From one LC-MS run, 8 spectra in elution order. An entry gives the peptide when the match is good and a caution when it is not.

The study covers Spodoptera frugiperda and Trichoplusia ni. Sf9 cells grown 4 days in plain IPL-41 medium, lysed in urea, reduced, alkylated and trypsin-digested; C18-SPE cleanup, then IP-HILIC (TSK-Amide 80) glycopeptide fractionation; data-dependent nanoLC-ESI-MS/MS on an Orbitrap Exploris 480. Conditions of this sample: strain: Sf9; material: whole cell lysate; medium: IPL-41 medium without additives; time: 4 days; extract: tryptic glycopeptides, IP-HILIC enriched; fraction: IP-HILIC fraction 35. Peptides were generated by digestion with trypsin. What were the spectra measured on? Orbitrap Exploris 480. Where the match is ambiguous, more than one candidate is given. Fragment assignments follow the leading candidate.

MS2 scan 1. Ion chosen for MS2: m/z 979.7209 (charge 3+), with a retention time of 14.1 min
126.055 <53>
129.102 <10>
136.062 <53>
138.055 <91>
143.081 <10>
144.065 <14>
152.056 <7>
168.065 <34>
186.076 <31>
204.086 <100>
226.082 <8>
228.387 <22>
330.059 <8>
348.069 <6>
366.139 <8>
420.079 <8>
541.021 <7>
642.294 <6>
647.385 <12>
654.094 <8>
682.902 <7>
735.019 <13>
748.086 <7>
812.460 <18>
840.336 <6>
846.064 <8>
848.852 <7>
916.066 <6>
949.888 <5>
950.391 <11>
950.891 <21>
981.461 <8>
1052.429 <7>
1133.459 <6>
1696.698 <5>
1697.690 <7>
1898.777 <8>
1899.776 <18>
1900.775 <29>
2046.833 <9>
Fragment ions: none
Possible peptides: no confident match
Observed mass: 2936.141 Da

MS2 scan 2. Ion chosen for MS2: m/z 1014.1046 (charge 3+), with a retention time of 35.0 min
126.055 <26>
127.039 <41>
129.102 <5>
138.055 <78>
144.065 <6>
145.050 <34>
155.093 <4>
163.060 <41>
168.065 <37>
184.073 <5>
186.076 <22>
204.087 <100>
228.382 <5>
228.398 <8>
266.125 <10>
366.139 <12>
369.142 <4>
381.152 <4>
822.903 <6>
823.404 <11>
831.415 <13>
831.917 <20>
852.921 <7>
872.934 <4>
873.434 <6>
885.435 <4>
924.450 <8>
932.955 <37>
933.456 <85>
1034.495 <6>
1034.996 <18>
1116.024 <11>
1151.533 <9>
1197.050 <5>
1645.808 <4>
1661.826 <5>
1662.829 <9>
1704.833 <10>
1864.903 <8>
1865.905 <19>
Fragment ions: [(266.125, "b2"), (381.152, "b3"), (1151.533, "b10"), (129.102, "y1-H2O"), (138.055, "oxonium HexNAc fragment"), (144.065, "oxonium HexNAc fragment"), (168.065, "oxonium HexNAc-2H2O"), (186.076, "oxonium HexNAc-H2O"), (204.087, "oxonium HexNAc"), (366.139, "oxonium HexHexNAc"), (831.415, "Y0²⁺"), (932.955, "Y1²⁺"), (1034.495, "Y2²⁺"), (1661.826, "Y0"), (1864.903, "Y1"), (831.917, "Y0²⁺ 13C"), (1662.829, "Y0 13C")]
Possible peptides: {"HQDLENSIVDHLN(+1378.48)K": 0.90}
Backbone bonds with an ion: 3 of 13 | Observed mass: 3039.292 Da | Residues the ladder does not order: H1-Q2, L4-D10, H11-K14

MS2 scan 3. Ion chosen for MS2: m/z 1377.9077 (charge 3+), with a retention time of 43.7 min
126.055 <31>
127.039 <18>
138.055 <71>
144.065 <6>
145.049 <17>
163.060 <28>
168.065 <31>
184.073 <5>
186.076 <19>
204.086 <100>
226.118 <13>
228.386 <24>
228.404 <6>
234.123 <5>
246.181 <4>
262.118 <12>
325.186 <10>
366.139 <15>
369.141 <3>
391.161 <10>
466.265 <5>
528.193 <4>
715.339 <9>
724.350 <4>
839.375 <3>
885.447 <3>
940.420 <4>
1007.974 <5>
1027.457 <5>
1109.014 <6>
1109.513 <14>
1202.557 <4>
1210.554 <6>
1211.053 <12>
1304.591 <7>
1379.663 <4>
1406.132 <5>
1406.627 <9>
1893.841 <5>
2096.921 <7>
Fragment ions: none
Possible peptides: no peptide assigned
Observed mass: 4130.701 Da

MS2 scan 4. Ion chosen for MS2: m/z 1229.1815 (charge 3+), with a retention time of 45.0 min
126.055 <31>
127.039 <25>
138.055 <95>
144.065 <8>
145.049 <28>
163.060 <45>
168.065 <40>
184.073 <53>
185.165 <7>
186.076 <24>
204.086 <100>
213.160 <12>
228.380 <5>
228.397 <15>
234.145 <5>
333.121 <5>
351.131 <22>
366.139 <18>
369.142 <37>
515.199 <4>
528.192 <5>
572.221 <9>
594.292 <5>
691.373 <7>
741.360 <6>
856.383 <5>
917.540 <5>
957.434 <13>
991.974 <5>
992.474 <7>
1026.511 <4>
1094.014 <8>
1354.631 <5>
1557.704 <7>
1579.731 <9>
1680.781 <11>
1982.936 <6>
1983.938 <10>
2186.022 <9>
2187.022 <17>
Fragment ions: [(234.145, "y2"), (594.292, "y5"), (741.360, "y6"), (856.383, "y7"), (957.434, "y8"), (1354.631, "y12"), (213.160, "b2"), (1026.511, "b10"), (185.165, "a2"), (138.055, "oxonium HexNAc fragment"), (144.065, "oxonium HexNAc fragment"), (168.065, "oxonium HexNAc-2H2O"), (186.076, "oxonium HexNAc-H2O"), (204.086, "oxonium HexNAc"), (366.139, "oxonium HexHexNAc"), (528.192, "oxonium Hex2HexNAc"), (991.974, "Y0²⁺"), (1982.936, "Y0"), (2186.022, "Y1"), (992.474, "Y0²⁺ 13C"), (1983.938, "Y0 13C"), (2187.022, "Y1 13C")]
Possible peptides: {"VLVDDSPSN(+1702.58)VTDFSC(+57.02)ISK": 0.90}
Backbone bonds with an ion: 7 of 17 | Observed mass: 3684.523 Da | Residues the ladder does not order: V1-L2, V3-S6, P7-V10, S14-I16, S17-K18

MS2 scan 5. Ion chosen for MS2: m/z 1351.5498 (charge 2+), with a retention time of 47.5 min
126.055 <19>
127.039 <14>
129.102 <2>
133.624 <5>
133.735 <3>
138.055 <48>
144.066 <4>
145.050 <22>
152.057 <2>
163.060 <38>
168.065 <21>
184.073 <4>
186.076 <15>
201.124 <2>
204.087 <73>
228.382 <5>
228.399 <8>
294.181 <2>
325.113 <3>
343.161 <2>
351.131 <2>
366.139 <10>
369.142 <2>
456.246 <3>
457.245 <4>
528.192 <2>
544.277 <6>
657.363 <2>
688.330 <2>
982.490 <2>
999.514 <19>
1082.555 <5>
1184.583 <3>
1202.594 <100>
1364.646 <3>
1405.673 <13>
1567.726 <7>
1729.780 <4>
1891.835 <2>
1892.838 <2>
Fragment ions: [(294.181, "y2"), (457.245, "y3"), (544.277, "y4"), (657.363, "y5"), (343.161, "b3"), (456.246, "b4"), (129.102, "y1-H2O"), (688.330, "b6-H2O"), (201.124, "a2"), (138.055, "oxonium HexNAc fragment"), (144.066, "oxonium HexNAc fragment"), (168.065, "oxonium HexNAc-2H2O"), (186.076, "oxonium HexNAc-H2O"), (204.087, "oxonium HexNAc"), (366.139, "oxonium HexHexNAc"), (528.192, "oxonium Hex2HexNAc"), (999.514, "Y0"), (1202.594, "Y1"), (1405.673, "Y2"), (1567.726, "Y3"), (1729.780, "Y4"), (1891.835, "Y5"), (1892.838, "Y5 13C")]
Possible peptides: {"DIN(+1702.58)LSYFK": 0.90}
Backbone bonds with an ion: 4 of 7 | Observed mass: 2701.085 Da | Residues the ladder does not order: D1-N3, F7-K8

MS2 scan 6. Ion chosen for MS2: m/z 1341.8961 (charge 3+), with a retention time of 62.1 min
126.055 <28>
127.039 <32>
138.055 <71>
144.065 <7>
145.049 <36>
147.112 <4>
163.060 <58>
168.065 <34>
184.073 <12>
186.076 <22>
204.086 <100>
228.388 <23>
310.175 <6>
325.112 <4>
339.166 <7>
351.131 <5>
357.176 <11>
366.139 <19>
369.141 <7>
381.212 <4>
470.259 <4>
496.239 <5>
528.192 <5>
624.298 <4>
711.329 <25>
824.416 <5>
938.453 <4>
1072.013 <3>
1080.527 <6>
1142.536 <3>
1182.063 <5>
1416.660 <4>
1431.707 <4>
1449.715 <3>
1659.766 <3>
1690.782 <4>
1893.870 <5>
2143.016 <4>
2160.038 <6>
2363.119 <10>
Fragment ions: none
Possible peptides: no peptide assigned
Observed mass: 4022.666 Da

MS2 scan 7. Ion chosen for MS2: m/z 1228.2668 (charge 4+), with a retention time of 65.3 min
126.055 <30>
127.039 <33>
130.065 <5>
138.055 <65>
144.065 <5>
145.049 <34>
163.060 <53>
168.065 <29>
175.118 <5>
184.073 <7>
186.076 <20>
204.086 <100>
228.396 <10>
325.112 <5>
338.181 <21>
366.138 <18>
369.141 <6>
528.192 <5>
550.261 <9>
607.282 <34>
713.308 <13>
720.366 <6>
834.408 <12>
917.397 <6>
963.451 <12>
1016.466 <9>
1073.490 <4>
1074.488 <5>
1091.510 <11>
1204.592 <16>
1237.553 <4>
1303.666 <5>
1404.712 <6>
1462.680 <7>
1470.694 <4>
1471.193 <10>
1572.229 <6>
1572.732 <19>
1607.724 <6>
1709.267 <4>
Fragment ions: none
Possible peptides: not identified
Observed mass: 4909.038 Da

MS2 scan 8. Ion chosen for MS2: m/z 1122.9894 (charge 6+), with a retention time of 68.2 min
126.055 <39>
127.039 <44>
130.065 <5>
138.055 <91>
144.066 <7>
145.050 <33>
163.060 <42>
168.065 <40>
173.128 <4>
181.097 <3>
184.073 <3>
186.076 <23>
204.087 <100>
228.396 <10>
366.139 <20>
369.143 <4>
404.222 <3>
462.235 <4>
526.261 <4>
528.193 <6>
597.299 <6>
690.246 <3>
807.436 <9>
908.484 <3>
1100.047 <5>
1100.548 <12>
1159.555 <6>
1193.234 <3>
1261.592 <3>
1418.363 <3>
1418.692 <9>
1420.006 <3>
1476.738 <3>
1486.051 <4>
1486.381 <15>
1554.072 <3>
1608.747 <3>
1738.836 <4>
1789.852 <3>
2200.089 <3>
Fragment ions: none
Possible peptides: unknown
Observed mass: 6731.893 Da